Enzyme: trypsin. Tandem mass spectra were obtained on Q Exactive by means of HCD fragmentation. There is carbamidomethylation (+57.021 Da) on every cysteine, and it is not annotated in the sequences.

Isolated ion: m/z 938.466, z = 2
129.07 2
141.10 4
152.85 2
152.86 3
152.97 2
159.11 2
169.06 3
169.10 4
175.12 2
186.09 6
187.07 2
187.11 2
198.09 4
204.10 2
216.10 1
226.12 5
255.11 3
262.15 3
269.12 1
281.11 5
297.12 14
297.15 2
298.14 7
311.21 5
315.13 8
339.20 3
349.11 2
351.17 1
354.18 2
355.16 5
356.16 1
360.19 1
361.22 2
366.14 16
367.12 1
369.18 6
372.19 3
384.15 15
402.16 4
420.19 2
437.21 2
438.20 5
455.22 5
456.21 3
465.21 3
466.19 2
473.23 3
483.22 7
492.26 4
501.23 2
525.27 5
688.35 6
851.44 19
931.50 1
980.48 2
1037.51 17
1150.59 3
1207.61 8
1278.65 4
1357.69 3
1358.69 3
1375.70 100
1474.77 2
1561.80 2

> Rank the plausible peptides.
#1 EGQSVPAGIGEPYVMVSR, confident

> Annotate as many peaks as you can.
internal AG (129.07) | internal PA-CO (141.10) | internal SV-CO (159.11) | b2-H2O (169.06) | internal PA (169.10) | y1 (175.12) | internal GQ (186.09) | b2 (187.07) | internal SV (187.11) | internal QS-H2O (198.09) | internal QS (216.10) | internal PAG (226.12) | y2 (262.15) | b3-H2O (297.12) | b3 (315.13) | internal PAGI (339.20) | internal PYV (360.19) | y3 (361.22) | internal GQSV (372.19) | b4-H2O (384.15) | b4 (402.16) | a5 (473.23) | b5-H2O (483.22) | y4 (492.26) | b5 (501.23) | internal PAGIGE (525.27) | y13 2+ (688.35) | y7 (851.44) | y8 (980.48) | y9 (1037.51) | y10 (1150.59) | y11 (1207.61) | y12 (1278.65) | y13-H2O (1357.69) | y13-NH3 (1358.69) | y13 (1375.70) | y14 (1474.77) | y15 (1561.80)

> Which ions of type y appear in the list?
y1, y2, y3, y4, y7, y8, y9, y10, y11, y12, y13, y14 and y15.

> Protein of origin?
TldD protein (tldD, B5Y9Y2, Coprothermobacter proteolyticus), residues 438 to 455.

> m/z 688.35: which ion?
Ion: y13 2+. m/z: 688.35. Corresponds to the last 13 residues (PAGIGEPYVMVSR), charge 2+.